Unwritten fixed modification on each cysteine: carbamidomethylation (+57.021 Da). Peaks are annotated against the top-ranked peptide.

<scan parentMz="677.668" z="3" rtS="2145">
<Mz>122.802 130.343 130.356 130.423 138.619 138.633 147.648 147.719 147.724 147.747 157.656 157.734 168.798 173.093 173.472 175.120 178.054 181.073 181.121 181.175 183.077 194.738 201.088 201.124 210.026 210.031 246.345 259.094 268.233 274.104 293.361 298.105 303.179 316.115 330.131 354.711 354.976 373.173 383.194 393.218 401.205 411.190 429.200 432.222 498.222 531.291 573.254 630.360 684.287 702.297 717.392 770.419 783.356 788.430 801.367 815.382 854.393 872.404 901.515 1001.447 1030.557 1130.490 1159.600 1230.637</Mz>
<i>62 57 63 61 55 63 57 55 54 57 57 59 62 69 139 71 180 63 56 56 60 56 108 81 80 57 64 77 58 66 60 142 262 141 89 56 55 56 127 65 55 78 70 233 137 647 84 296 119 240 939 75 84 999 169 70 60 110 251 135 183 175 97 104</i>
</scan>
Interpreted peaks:
788.43	y7
717.39	y6
531.29	y4
630.36	y5
303.18	y2
901.52	y8
702.30	b7
432.22	y3
1030.56	y9
1130.49	b11
801.37	b8
298.11	b3-H2O
316.12	b3
498.22	b5-H2O
1001.45	b10
684.29	b7-H2O
872.40	b9
201.09	b2
1230.64	y11
1159.60	y10
330.13	internal AEE
573.25	b6
783.36	b8-H2O
201.12	internal IS
411.19	b4-H2O
259.09	internal EE
770.42	y7-H2O
175.12	y1
429.20	b4
173.09	a2
274.10	internal SGE
854.39	b9-H2O
183.08	b2-H2O
373.17	internal DISG
401.21	a4
Best hit: EADISGEVAEEIASVVEQR
Confidence: high, 99%
Also possible: none close
Modifications: none | Elemental formula: C84H139N23O35 | Intensity explained: 77% | Bond coverage: 16 of 18 | Organism: Kuenenia stuttgartiensis | Precursor neutral mass: 2029.982 Da | Order not fixed by the main ion series: E1-A2, S5-G6

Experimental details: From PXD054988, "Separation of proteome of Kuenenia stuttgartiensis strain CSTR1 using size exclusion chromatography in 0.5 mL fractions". Taxonomy: Candidatus Kuenenia stuttgartensis. Recorded for this sample: run type: fraction series; strain: CSTR1; material: cell extract; extract: size exclusion fraction F4 (0.5 mL); fraction: F4. The proteins had been digested by trypsin. Acquired on Orbitrap Fusion with HCD.